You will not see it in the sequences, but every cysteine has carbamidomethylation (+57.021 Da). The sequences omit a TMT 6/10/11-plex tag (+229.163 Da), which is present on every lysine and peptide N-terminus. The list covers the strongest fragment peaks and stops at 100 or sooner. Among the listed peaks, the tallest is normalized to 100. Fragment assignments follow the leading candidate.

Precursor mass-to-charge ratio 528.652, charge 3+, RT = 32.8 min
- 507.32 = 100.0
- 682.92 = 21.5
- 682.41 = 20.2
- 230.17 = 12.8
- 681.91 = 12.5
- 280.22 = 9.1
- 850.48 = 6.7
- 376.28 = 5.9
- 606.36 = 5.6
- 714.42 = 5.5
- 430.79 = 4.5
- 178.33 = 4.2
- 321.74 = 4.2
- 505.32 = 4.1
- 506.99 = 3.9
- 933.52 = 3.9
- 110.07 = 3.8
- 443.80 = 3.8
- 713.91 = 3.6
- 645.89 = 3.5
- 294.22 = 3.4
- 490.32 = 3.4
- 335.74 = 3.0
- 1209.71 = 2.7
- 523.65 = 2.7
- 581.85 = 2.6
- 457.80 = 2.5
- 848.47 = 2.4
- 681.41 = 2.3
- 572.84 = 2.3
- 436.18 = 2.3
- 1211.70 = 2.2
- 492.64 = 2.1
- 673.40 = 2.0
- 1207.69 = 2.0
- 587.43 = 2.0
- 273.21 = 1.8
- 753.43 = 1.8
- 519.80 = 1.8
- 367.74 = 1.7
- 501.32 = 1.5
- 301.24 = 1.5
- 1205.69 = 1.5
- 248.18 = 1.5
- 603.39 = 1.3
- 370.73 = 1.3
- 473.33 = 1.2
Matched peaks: y1+ 376.28 | y2+ 505.32 | y3+ 606.36 | y4+ 753.43 | y5+ 850.48 | b1+ 587.43 | b1++ 294.22 | b2++ 367.74 | y6-CH4SO+ 933.52 | precursor-CH4SO+++ 507.32 | tag ion 230.17
Proposed sequence: KM(ox)PFTEK 90%
Theoretical neutral mass: 1582.9361 Da
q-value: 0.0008
Residues whose order the peaks leave open: none

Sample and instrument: Sample source (organism): Homo sapiens. Sample conditions: material: cultured cells. The protein sample was treated with trypsin for digestion. Fragment spectra were generated by HCD and measured on Orbitrap Fusion Lumos.